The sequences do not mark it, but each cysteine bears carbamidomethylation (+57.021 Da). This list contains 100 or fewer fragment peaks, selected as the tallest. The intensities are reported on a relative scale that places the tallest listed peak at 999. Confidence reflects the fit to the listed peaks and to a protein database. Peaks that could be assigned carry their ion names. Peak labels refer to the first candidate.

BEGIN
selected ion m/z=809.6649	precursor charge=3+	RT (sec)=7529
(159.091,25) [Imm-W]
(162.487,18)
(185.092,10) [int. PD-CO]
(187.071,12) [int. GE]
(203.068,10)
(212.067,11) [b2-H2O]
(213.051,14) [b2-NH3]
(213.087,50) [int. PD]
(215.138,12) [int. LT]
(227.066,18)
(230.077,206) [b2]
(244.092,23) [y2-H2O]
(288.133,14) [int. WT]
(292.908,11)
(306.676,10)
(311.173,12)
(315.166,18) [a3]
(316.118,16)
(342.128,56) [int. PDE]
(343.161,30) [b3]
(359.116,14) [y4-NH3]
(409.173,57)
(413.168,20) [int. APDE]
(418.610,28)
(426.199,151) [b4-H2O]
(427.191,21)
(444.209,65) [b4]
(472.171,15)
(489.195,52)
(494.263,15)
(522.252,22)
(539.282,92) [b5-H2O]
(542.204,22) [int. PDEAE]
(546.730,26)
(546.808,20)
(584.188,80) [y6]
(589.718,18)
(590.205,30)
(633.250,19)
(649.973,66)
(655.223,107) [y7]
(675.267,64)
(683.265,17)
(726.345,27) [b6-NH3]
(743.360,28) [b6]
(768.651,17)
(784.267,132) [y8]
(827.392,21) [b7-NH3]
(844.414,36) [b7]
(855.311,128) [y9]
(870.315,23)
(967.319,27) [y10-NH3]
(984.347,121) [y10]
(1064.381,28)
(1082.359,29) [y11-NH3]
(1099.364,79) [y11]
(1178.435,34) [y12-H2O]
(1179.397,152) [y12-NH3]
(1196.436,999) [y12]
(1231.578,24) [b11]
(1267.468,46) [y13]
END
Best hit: DNLTLWTSDNAPDEAEAGEGGEN, carrying a sodium ion in place of a proton (+21.982 Da) at an undetermined site - fairly confident, 90%
From protein: 14-3-3 protein zeta/delta (ywhaqb, A0A6P6LLK3); Neutral mass: 2425.973 Da

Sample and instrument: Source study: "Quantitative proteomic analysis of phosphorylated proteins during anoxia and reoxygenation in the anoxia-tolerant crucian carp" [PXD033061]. The biological material was derived from Carassius carassius. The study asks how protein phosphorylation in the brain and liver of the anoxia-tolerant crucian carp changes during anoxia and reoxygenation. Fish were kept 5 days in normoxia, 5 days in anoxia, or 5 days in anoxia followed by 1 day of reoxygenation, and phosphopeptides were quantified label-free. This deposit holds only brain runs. Recorded for this sample: material: brain; extract: phosphopeptides (TiO2 enrichment). The protease here was trypsin. The data come from Q Exactive.